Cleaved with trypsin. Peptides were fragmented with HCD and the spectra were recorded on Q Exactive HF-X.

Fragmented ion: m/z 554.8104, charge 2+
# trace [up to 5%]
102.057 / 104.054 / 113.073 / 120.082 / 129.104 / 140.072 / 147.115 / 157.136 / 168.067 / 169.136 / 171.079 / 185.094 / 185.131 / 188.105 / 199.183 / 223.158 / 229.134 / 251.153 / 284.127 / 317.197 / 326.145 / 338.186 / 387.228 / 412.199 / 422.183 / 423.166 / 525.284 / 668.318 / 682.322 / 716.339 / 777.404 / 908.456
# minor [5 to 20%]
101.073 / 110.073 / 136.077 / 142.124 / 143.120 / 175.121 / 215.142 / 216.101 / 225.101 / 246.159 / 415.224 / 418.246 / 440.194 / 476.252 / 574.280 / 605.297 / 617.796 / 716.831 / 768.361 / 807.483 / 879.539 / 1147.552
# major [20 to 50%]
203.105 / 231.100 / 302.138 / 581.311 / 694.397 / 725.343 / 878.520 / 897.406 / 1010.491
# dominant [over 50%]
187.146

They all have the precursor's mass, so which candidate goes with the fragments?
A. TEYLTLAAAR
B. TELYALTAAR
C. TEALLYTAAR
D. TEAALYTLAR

The answer is C.

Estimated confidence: confident
Identified fragments:
| m/z | ion |
|---|---|
| 102.057 | imm(E) |
| 136.077 | imm(Y) |
| 175.121 | y1 |
| 203.105 | a2 |
| 229.134 | y2-NH3 |
| 231.100 | b2 |
| 246.159 | y2 |
| 284.127 | b3-H2O |
| 302.138 | b3 |
| 317.197 | y3 |
| 387.228 | a4 |
| 415.224 | b4 |
| 418.246 | y4 |
| 581.311 | y5 |
| 694.397 | y6 |
| 807.483 | y7 |
| 878.520 | y8 |